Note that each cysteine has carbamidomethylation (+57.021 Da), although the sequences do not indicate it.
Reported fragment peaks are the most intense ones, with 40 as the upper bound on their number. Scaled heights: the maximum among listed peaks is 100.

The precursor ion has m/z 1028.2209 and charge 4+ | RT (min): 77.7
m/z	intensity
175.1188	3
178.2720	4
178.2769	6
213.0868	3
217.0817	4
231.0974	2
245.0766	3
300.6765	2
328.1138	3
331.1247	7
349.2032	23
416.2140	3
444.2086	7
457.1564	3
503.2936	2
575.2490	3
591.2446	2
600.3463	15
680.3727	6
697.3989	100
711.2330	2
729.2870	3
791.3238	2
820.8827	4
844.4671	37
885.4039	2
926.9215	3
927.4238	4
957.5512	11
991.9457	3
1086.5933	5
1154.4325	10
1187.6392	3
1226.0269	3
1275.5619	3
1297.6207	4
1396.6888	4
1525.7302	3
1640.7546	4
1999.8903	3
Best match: SENLMDTTM[Oxidation]DPPSSMNDALREVVEDETELFPPNLTR 80%; alternatively SENLM[Oxidation]DTTMDPPSSMNDALREVVEDETELFPPNLTR 5%
Measured neutral mass: 4108.854 Da
Annotation, assuming the first: 175.1188 is y1, 213.0868 is internal DP, 217.0817 is b2, 231.0974 is internal ET, 245.0766 is internal ED, 300.6765 is y5++, 331.1247 is b3, 349.2032 is y6++, 416.2140 is a4, 444.2086 is b4, 503.2936 is y4, 575.2490 is b5, 600.3463 is y5, 680.3727 is y6-NH3, 697.3989 is y6, 791.3238 is b7, 844.4671 is y7, 957.5512 is y8, 1086.5933 is y9, 1154.4325 is b10, 1187.6392 is y10, 1226.0269 is b22++, 1275.5619 is b23++

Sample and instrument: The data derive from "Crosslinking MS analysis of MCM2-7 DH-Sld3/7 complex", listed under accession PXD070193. This one is from Saccharomyces cerevisiae. The protease here was trypsin. The instrument in this experiment was Orbitrap Fusion Lumos.